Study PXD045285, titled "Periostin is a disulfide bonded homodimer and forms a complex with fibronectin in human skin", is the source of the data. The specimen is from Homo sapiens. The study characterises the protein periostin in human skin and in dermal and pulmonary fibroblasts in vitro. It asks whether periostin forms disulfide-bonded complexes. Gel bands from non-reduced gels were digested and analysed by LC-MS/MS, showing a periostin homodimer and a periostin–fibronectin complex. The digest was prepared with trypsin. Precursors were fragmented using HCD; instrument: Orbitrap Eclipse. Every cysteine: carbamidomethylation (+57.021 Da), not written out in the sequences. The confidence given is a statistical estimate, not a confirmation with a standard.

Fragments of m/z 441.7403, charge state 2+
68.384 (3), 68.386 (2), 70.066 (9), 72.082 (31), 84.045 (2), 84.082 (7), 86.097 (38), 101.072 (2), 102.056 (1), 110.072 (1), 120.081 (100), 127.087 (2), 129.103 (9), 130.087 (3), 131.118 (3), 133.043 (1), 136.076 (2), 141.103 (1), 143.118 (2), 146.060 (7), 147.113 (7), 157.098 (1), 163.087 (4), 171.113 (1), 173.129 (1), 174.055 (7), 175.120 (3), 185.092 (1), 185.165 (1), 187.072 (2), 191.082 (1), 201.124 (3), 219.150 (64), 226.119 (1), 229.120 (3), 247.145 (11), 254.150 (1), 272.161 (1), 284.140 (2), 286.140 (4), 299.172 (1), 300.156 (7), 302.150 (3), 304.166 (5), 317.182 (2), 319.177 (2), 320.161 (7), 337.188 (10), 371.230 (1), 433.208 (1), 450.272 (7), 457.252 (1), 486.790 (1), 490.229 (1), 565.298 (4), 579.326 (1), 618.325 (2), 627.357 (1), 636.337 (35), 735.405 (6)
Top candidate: FVADLW[+3.9949]K - 90%
Theoretical neutral mass: 881.4647 Da
Precursor error: +1.5 ppm
Matched intensity: 83%
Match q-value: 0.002
Protein match: Myosin-11 (MYH11, P35749)
Position in protein: 614-620
Protein's organism: Homo sapiens
Precursor neutral mass: 881.466 Da
Fragment matches:
* 147.113 = y1
* 337.188 = y2
* 450.272 = y3
* 565.298 = y4
* 636.337 = y5
* 735.405 = y6
* 247.145 = b2
* 433.208 = b4
* 129.103 = y1-H2O
* 130.087 = y1-NH3
* 319.177 = y2-H2O
* 320.161 = y2-NH3
* 618.325 = y5-H2O
* 219.150 = a2
* 143.118 = int VA-CO
* 171.113 = int VA
* 187.072 = int AD
* 201.124 = int DL-CO
* 229.120 = int DL
* 286.140 = int VAD
* 300.156 = int ADL
* 304.166 = int LW[+3.9949]
* 490.229 = int ADLW[+3.9949]
* 72.082 = Imm-V
* 84.082 = Imm-K-NH3
* 86.097 = Imm-L/I
* 120.081 = Imm-F